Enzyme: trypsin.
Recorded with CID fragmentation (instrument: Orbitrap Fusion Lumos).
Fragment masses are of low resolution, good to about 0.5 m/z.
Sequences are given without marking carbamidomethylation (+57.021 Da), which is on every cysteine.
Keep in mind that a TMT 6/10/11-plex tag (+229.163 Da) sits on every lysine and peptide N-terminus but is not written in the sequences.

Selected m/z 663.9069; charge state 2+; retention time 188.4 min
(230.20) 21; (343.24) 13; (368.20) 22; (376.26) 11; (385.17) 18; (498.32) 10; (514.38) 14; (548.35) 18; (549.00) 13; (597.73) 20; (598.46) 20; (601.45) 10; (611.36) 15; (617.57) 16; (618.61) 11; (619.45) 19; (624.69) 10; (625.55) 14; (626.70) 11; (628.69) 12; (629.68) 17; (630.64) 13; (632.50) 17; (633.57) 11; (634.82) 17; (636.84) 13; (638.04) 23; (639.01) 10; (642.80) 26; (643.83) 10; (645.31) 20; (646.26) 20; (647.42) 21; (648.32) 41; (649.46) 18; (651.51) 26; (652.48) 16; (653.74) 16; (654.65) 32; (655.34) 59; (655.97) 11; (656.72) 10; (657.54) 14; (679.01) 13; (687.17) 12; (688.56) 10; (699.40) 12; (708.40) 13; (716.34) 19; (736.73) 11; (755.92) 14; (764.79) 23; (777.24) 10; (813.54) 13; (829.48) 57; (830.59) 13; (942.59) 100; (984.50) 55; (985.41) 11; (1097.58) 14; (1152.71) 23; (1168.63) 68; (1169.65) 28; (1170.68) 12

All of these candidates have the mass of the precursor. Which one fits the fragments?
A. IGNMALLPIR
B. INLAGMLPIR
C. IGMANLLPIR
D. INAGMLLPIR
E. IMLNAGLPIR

IGNMALLPIR (A). Matched b and y ions per candidate: 12 for A, 8 for B, 9 for C, 9 for D and 8 for E.

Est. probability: 99%
Fragment assignments: b1 343.24, y3-NH3 368.20, y3 385.17, y4 498.32, b3 514.38, y5 611.36, b4 645.31, precursor-H2O^2+ 655.34, b5-NH3 699.40, b5 716.34, y7 813.54, b6 829.48, b6 isotope 830.59, b7 942.59, y9 984.50, y9 isotope 985.41, b9 1152.71